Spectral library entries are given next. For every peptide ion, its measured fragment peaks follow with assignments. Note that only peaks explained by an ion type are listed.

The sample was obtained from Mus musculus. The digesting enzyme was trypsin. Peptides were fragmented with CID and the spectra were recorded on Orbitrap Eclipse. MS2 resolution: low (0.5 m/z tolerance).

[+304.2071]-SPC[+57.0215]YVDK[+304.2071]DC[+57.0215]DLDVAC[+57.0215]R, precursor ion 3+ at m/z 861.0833
392.34 10 b1
505.42 44 y4
506.38 11 y4 iso1
733.40 24 y6
778.64 57 y10(2+)
787.52 49 b8(2+)
812.47 7 b4
835.97 9 y11(2+)
911.62 4 b5
925.25 72 b10(2+)
981.46 4 b11(2+)
1008.52 27 y8
1009.53 11 y8 iso1
1026.49 31 b6
1027.46 13 b6 iso1
1039.31 100 b12(2+)
1088.62 9 b13(2+)
1095.46 34 y15(2+)
1123.47 6 y9
1195.17 6 b15-H2O(2+)
ID confidence: 99%

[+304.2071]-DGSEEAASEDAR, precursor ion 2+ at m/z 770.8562
246.18 23 y2
361.29 8 y3
420.25 16 b1
577.13 3 y5
693.32 12 b4
719.30 9 y7
761.75 22 parent-H2O(2+)
822.36 12 b5
848.32 6 y8
893.41 11 b6
964.38 21 b7
977.37 3 y9
1051.40 5 b8
1103.39 3 y11-H2O
1121.40 56 y11
1122.47 5 y11 iso1
1180.58 12 b9
1295.59 100 b10
1296.55 12 b10 iso1
ID confidence: 99%